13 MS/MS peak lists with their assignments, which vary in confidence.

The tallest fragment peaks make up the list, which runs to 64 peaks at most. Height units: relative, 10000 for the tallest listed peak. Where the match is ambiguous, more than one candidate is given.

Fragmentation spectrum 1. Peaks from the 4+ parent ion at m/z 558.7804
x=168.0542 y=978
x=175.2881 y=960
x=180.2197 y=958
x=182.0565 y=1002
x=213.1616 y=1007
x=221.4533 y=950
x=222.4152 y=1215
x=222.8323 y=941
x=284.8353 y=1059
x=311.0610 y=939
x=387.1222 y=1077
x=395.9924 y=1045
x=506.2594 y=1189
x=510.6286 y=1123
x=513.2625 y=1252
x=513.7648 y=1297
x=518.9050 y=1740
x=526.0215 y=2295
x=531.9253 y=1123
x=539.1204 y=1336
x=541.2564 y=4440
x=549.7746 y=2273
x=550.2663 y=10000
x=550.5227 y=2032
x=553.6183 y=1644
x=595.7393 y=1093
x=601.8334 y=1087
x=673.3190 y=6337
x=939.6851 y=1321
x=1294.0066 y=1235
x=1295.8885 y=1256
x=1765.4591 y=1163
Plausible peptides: no confident match

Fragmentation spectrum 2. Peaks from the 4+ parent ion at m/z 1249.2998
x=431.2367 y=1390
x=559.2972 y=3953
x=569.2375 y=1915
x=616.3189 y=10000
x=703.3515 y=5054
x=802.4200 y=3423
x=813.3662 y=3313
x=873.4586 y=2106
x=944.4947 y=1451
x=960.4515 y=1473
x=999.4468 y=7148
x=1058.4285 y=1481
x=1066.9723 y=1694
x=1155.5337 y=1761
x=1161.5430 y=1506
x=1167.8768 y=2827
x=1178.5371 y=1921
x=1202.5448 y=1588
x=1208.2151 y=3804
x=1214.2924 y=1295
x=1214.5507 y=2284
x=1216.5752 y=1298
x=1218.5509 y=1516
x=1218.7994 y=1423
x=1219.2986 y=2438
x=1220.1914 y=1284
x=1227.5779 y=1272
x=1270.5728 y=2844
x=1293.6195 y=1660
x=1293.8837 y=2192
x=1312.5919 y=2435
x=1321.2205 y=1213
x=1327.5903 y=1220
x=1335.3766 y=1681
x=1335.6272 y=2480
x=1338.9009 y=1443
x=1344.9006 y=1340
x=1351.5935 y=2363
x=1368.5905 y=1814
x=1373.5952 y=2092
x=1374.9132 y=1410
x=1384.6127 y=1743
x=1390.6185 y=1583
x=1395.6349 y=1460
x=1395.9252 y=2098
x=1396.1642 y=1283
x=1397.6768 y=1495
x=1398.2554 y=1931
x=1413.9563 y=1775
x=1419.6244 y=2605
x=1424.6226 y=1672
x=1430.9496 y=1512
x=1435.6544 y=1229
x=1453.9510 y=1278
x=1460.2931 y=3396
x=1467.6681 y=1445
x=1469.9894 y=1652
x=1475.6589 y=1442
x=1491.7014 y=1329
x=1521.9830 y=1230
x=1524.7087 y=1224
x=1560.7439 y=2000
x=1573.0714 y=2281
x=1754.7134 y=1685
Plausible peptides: none found

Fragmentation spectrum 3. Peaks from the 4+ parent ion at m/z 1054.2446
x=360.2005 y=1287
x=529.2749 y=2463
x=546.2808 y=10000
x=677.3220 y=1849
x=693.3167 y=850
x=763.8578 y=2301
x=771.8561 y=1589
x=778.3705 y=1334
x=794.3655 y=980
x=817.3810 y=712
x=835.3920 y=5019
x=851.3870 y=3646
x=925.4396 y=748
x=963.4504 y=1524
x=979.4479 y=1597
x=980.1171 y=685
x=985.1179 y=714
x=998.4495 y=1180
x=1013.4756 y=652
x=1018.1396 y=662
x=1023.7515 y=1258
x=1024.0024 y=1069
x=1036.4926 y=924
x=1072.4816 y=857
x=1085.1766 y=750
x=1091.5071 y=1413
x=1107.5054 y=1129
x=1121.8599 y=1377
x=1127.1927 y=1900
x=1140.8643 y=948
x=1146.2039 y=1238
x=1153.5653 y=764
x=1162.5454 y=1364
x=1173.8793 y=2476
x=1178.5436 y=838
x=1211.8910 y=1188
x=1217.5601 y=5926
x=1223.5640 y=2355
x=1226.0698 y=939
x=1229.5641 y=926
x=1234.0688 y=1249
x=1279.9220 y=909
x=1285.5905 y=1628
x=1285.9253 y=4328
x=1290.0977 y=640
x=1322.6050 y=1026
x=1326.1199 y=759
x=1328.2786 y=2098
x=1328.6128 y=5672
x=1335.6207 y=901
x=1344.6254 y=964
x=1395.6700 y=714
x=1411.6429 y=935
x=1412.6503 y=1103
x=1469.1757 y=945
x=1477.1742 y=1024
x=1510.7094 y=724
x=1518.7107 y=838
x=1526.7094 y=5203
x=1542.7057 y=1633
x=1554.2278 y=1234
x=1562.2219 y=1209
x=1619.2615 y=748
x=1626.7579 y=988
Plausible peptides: {"DRVSAPPGSSAQQNMPPQM[Oxidation]M[Oxidation]GGPIQASAEVAQQGTMWQGR": "50%", "DRVSAPPGSSAQQNM[Oxidation]PPQMM[Oxidation]GGPIQASAEVAQQGTMWQGR": "25%", "DRVSAPPGSSAQQNM[Oxidation]PPQM[Oxidation]MGGPIQASAEVAQQGTMWQGR": "10%", "other": "15%"}
Localization is not certain.
Marked peaks, taking the likeliest candidate: 360.2005: y3, 529.2749: b5, 546.2808: y4, 677.3220: y5, 763.8578: b15 2+, 778.3705: y6, 817.3810: y7-H2O, 835.3920: y7, 963.4504: y8, 998.4495: b19 2+, 1091.5071: y9, 1153.5653: b12, 1162.5454: y10, 1234.0688: b24 2+, 1335.6207: y25-H2O 2+, 1344.6254: y25 2+, 1395.6700: b14, 1412.6503: b28 2+, 1477.1742: b29 2+, 1526.7094: b15, 1562.2219: b31 2+

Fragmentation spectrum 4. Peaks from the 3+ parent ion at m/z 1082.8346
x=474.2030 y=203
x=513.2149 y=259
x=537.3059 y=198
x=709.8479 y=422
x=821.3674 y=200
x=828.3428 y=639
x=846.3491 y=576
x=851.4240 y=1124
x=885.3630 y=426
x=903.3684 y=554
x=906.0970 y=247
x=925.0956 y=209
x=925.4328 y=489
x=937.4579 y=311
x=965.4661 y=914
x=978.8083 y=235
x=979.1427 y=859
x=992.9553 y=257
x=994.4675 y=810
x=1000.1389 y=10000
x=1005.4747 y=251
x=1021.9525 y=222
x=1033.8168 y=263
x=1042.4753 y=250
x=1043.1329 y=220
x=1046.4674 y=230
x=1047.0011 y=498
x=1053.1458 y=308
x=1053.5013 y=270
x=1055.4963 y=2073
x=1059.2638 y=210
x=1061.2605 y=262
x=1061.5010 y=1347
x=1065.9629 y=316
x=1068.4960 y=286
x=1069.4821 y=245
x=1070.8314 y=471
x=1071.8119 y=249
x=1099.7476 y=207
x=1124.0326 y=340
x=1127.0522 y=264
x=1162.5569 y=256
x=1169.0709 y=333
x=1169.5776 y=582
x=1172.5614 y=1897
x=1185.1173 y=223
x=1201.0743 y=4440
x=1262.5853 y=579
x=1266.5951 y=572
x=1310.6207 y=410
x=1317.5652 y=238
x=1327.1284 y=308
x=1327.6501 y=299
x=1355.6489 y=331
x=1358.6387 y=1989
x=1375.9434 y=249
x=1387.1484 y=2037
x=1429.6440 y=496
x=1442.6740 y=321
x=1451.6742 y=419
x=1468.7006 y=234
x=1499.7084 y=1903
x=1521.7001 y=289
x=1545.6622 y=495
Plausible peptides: {"M[Oxidation]TPQGPSMGPPGYGGNPSVRPGLAQSGM[Oxidation]DQSR": "90%"}
Marked peaks: 474.2030: b4, 513.2149: b5-H2O, 709.8479: y13 2+, 828.3428: b8-H2O, 846.3491: b8, 851.4240: y16 2+, 885.3630: b9-H2O, 903.3684: b9, 965.4661: y19 2+, 992.9553: b20 2+, 1000.1389: y30 3+, 1033.8168: y31 3+, 1047.0011: y20 2+, 1061.5010: prec-CH4SO 3+, 1124.0326: y22 2+, 1169.0709: y24-CH4SO 2+, 1169.5776: y24-CH4SO 2+ 13C, 1172.5614: y23 2+, 1201.0743: y24 2+, 1262.5853: y12, 1266.5951: y25 2+, 1317.5652: b13, 1358.6387: y27 2+, 1387.1484: y28 2+, 1442.6740: y29-NH3 2+, 1499.7084: y30 2+, 1545.6622: b16

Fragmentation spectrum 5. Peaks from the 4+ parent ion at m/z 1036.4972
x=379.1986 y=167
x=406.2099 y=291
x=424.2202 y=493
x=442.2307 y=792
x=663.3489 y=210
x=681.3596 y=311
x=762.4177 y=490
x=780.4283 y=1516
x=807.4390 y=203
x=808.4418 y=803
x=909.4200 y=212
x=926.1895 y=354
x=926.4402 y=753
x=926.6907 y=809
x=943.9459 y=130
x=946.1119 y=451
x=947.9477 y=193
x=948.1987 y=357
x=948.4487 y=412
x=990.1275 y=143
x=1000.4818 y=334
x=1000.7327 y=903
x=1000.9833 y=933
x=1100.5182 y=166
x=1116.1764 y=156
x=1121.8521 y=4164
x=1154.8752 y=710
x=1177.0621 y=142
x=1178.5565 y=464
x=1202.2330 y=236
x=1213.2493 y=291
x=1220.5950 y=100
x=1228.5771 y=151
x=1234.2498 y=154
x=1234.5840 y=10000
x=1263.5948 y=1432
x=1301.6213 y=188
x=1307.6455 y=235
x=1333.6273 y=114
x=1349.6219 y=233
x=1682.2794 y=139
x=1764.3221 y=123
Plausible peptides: {"SGPLSPAAVPGNQMPPRPPSGQSDSIMHPSM[Oxidation]NQSSIAQDR": "45%", "SGPLSPAAVPGNQMPPRPPSGQSDSIM[Oxidation]HPSMNQSSIAQDR": "40%"}
Localization is not certain.
Marked peaks, taking the likeliest candidate: 424.2202: b5-H2O, 442.2307: b5, 663.3489: b8-H2O, 681.3596: b8, 762.4177: b9-H2O, 780.4283: b9, 909.4200: y16 2+, 946.1119: y26 3+, 1000.4818: y9-H2O, 1121.8521: y31 3+, 1154.8752: y32 3+, 1178.5565: y33 3+, 1202.2330: y34 3+, 1234.5840: y35 3+, 1263.5948: y36 3+, 1307.6455: b14, 1349.6219: y12, 1682.2794: y31 2+

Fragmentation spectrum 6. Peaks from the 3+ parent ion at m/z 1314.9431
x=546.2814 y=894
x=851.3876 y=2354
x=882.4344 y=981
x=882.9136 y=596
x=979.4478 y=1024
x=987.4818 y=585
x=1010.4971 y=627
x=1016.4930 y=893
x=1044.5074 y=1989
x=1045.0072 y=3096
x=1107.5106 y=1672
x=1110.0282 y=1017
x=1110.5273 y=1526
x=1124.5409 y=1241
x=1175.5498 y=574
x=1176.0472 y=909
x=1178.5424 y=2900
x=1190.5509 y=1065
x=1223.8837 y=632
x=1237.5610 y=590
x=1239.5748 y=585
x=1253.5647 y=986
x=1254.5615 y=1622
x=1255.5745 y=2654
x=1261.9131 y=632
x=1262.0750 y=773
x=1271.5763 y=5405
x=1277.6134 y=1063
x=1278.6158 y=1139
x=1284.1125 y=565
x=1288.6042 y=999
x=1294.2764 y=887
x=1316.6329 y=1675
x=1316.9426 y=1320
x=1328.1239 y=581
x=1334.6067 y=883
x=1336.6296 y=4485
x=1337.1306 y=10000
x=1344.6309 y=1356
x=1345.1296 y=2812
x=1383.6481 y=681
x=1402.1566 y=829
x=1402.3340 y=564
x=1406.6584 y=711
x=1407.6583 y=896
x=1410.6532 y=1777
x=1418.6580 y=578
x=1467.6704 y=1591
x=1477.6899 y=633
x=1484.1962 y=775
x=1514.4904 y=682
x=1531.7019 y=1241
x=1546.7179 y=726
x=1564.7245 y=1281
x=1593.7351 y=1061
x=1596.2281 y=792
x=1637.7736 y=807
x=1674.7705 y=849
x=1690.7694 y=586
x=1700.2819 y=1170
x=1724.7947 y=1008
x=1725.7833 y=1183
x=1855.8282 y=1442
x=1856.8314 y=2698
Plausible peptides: {"VSAPPGSSAQQNM[Oxidation]PPQMMGGPIQASAEVAQQGTM[Oxidation]WQGR": "90%"}
Marked peaks: 546.2814: y4, 851.3876: y7, 882.4344: b10, 979.4478: y8, 987.4818: y18 2+, 1010.4971: b11, 1044.5074: y20 2+, 1045.0072: y20 2+ 13C, 1107.5106: y9, 1110.0282: y21 2+, 1110.5273: y21 2+ 13C, 1124.5409: b12, 1175.5498: y22 2+, 1176.0472: y22 2+ 13C, 1178.5424: y10, 1239.5748: y23 2+, 1253.5647: b13-H2O, 1271.5763: b13, 1277.6134: y11, 1278.6158: y11 13C, 1328.1239: y25-NH3 2+, 1336.6296: y25 2+, 1337.1306: y25 2+ 13C, 1406.6584: y12, 1407.6583: y12 13C, 1477.6899: y13, 1546.7179: y14-H2O, 1564.7245: y14, 1593.7351: b16, 1724.7947: b17, 1725.7833: b17 13C, 1855.8282: b18, 1856.8314: b18 13C

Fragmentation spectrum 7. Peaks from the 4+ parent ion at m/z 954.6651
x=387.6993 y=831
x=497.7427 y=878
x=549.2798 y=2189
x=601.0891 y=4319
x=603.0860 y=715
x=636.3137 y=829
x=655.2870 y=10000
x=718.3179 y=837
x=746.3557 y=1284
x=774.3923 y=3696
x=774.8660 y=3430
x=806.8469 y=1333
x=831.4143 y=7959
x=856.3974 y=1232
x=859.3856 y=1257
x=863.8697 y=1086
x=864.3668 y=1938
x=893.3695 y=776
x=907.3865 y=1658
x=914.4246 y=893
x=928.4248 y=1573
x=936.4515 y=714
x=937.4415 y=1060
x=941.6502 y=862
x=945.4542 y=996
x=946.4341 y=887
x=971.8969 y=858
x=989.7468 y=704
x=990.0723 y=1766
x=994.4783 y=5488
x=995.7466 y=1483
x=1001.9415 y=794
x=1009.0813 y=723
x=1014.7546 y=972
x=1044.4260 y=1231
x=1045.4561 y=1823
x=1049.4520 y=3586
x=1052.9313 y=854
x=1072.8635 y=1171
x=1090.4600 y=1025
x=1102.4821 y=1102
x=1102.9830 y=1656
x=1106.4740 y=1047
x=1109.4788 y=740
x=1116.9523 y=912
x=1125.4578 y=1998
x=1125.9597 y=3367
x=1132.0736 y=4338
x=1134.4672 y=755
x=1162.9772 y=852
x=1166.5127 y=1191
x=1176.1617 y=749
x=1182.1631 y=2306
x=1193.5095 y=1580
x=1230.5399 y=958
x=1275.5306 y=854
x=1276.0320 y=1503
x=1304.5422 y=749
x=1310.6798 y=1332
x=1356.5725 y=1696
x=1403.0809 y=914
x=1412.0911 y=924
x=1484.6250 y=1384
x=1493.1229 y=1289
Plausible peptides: {"[Gln->pyro-Glu]-QPSGGQMHSGVGSYQQNSM[Oxidation]GSYGPQGSQYGPQGGYPR": "99%"}
Marked peaks: 387.6993: y7 2+, 497.7427: y9 2+, 549.2798: y5, 746.3557: y14 2+, 774.3923: y7, 774.8660: y15 2+, 806.8469: b16 2+, 831.4143: y8, 856.3974: y16 2+, 863.8697: b17 2+, 864.3668: b17 2+ 13C, 893.3695: b9, 907.3865: b18 2+, 928.4248: y18 2+, 971.8969: b19-H2O 2+, 994.4783: y9, 1001.9415: y19 2+, 1044.4260: b21-NH3 2+, 1045.4561: y20 2+, 1049.4520: b11, 1052.9313: b21 2+, 1102.4821: y21 2+, 1102.9830: y21 2+ 13C, 1106.4740: b12, 1125.4578: b22-H2O 2+, 1125.9597: b22-NH3 2+, 1134.4672: b22 2+, 1162.9772: b23 2+, 1166.5127: y22 2+, 1193.5095: b13, 1230.5399: y23 2+, 1275.5306: b25 2+, 1276.0320: b25 2+ 13C, 1356.5725: b14, 1403.0809: b28-NH3 2+, 1484.6250: b15, 1493.1229: b29 2+

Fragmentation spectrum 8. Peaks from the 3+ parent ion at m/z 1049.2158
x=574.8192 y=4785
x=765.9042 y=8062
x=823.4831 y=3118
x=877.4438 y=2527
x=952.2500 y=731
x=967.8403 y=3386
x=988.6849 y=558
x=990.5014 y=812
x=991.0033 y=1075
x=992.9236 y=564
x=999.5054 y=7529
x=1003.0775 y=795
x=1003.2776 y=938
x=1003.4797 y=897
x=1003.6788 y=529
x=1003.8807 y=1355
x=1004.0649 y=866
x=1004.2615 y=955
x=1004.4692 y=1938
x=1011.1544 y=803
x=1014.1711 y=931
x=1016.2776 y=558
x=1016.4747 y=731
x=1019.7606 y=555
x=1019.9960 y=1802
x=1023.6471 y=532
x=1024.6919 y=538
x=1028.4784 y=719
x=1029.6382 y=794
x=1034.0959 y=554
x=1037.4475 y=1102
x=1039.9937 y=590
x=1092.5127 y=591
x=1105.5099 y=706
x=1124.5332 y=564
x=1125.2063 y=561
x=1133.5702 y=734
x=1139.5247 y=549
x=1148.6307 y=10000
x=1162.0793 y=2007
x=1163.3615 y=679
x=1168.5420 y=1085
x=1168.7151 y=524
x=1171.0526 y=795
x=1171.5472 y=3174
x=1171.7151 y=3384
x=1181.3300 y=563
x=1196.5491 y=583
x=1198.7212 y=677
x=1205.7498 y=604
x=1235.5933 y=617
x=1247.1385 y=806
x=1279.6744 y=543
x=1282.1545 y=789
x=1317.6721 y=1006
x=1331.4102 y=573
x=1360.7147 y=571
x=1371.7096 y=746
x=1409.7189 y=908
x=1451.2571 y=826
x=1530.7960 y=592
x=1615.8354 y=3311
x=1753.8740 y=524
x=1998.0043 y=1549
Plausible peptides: {"MIPAVAANIHPTGSGPTPPGMPPMPGNILGPR": "90%"}
Marked peaks: 574.8192: y11 2+, 765.9042: y15 2+, 823.4831: y8, 967.8403: y30 3+, 990.5014: b21-H2O 2+, 991.0033: b21-H2O 2+ 13C, 999.5054: b21 2+, 1148.6307: y11, 1162.0793: b24 2+, 1279.6744: y12, 1282.1545: y26 2+, 1317.6721: y27 2+, 1360.7147: b14, 1451.2571: y30 2+, 1530.7960: y15, 1615.8354: b17, 1998.0043: b21

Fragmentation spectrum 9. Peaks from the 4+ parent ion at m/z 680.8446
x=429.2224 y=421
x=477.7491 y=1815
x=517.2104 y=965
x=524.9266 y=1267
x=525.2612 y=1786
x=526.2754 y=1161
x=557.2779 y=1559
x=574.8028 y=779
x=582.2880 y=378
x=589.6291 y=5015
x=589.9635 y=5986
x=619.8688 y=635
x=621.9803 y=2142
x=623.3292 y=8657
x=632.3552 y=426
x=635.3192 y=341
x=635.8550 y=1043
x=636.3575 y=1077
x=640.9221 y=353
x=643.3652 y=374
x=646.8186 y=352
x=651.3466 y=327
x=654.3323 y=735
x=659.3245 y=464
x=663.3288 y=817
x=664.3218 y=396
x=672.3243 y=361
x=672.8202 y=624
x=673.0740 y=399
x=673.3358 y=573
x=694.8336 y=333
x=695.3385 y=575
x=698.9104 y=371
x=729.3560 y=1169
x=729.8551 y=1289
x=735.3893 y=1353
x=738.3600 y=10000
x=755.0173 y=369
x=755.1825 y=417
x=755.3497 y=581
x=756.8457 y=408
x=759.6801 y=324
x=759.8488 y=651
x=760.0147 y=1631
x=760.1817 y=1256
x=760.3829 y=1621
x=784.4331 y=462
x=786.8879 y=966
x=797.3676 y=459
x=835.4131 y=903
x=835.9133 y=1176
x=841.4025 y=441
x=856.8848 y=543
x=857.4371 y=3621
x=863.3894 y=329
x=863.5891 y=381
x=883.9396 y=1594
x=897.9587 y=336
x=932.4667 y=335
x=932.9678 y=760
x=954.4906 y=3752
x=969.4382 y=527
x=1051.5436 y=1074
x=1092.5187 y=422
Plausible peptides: {"MEQQPARPPQPSQPPPPPPPM[Oxidation]PFR": "90%"}
Marked peaks: 429.2224: y7 2+, 477.7491: y8 2+, 517.2104: b4, 526.2754: y9 2+, 574.8028: y10 2+, 582.2880: b10 2+, 623.3292: y11 2+, 635.3192: int. PPQPSQ, 663.3288: y5, 729.3560: b13-H2O 2+, 729.8551: b13-H2O 2+ 13C, 735.3893: y20 3+, 738.3600: b13 2+, 760.3829: y6, 786.8879: b14 2+, 835.4131: b15 2+, 835.9133: b15 2+ 13C, 841.4025: b7, 857.4371: y7, 883.9396: b16 2+, 932.4667: b17 2+, 954.4906: y8, 1051.5436: y9

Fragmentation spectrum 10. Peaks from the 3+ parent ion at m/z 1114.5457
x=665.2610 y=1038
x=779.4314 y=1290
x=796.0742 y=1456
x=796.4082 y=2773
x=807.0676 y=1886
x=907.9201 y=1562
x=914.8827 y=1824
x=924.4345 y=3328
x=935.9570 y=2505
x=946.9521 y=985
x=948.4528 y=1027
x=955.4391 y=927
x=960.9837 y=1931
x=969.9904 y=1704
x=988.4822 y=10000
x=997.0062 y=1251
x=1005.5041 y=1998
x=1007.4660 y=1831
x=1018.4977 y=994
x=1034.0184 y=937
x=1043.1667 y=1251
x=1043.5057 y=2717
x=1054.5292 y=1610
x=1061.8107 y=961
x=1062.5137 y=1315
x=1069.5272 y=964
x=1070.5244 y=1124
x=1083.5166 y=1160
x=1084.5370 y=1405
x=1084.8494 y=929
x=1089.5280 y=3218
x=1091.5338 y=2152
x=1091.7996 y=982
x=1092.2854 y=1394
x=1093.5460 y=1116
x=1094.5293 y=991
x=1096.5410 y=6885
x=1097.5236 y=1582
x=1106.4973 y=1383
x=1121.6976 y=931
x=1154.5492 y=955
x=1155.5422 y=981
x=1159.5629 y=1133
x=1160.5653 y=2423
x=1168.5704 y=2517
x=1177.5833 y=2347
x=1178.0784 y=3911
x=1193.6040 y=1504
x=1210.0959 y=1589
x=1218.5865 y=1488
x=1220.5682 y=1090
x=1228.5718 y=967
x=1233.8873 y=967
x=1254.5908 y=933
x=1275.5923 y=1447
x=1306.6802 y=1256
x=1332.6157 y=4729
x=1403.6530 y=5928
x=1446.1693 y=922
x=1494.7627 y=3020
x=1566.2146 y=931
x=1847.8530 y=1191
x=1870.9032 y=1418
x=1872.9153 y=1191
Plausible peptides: {"LTPRPSPSPMIESTPM[Oxidation]SIAGDATPLLDEMDR": "90%"}
Marked peaks: 665.2610: y5, 796.4082: b15 2+, 924.4345: y17 2+, 960.9837: b18-H2O 2+, 969.9904: b18 2+, 988.4822: y8, 997.0062: b19-NH3 2+, 1005.5041: b19 2+, 1034.0184: b20 2+, 1043.1667: y29 3+, 1043.5057: y29 3+ 13C, 1089.5280: y9, 1091.5338: b21 2+, 1160.5653: y10, 1168.5704: b23-H2O 2+, 1177.5833: b23 2+, 1178.0784: b23 2+ 13C, 1275.5923: y11, 1306.6802: b12, 1332.6157: y12, 1403.6530: y13, 1494.7627: b14, 1847.8530: y17

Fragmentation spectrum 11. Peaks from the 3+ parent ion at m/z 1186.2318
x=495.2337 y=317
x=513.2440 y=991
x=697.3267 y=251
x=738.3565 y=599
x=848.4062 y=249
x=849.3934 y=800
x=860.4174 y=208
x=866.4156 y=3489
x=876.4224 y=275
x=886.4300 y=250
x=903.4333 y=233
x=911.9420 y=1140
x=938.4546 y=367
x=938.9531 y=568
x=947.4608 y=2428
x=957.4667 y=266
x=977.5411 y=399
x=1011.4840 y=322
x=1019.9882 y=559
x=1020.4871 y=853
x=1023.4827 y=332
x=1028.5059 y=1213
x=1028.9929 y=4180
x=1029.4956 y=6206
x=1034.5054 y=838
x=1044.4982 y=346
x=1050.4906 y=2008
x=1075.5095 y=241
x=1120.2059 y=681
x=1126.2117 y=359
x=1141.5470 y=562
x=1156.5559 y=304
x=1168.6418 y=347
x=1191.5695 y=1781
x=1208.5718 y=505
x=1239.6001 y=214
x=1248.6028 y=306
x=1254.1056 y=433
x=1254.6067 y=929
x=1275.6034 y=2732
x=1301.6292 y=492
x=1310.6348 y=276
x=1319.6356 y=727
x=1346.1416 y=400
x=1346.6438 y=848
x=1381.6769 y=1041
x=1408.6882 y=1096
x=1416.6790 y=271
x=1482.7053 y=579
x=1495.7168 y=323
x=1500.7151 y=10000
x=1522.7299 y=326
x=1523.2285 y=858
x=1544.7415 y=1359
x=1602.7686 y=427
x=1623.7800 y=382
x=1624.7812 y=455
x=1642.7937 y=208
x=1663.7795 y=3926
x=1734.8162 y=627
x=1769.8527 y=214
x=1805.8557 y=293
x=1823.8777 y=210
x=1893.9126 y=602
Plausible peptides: none found

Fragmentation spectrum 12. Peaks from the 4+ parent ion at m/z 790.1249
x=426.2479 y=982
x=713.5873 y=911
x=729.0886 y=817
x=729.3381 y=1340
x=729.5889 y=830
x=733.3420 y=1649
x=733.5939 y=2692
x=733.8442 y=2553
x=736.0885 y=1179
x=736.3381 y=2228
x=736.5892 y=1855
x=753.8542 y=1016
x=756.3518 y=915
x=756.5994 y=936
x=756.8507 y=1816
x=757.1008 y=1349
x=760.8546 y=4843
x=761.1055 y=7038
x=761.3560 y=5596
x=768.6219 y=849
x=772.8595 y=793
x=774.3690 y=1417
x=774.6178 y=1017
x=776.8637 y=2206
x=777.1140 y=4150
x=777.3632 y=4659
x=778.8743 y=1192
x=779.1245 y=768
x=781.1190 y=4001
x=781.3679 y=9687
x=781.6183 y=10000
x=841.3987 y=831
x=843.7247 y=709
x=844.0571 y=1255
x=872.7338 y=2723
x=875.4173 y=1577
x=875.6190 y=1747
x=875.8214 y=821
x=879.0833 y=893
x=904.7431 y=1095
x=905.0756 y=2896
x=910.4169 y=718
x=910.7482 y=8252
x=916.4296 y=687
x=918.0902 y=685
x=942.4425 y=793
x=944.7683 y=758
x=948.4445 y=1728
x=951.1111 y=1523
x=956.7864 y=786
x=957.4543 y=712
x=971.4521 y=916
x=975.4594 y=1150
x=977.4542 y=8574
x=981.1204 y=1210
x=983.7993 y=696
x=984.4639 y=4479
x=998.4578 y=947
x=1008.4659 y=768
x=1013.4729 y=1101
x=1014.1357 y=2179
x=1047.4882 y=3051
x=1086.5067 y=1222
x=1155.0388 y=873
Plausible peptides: unidentified

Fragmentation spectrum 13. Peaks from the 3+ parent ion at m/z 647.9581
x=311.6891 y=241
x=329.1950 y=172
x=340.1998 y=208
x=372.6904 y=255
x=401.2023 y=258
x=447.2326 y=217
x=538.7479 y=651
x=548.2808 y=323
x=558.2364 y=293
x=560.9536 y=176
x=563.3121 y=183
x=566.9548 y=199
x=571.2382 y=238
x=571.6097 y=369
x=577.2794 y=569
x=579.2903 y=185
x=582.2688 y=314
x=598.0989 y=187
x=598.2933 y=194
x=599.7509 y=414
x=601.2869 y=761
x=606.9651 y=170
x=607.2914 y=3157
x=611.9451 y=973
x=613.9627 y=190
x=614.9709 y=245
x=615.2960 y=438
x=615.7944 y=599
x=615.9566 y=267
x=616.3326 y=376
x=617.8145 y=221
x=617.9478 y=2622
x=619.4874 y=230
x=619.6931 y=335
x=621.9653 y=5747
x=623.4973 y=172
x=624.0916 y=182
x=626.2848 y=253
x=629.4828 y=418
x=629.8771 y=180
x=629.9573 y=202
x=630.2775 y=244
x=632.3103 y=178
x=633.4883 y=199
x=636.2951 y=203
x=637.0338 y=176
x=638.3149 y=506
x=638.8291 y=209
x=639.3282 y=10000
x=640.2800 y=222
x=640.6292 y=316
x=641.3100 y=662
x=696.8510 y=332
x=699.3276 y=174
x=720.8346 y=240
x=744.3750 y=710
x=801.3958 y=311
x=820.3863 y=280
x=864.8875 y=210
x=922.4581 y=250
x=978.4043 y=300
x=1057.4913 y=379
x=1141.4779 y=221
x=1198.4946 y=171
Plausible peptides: unidentified

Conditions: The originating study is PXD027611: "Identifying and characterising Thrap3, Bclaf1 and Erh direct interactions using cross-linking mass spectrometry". The sample comes from Mus musculus. Sample conditions: strain: mouse embryonic stem cells; material: nuclear extract; treatment: DSSO cross-linking; extract: anti-ARID1A immunoprecipitation, high-pH reversed-phase fractionated. The peptides result from digestion with trypsin. Instrument: Orbitrap Fusion Lumos, CID.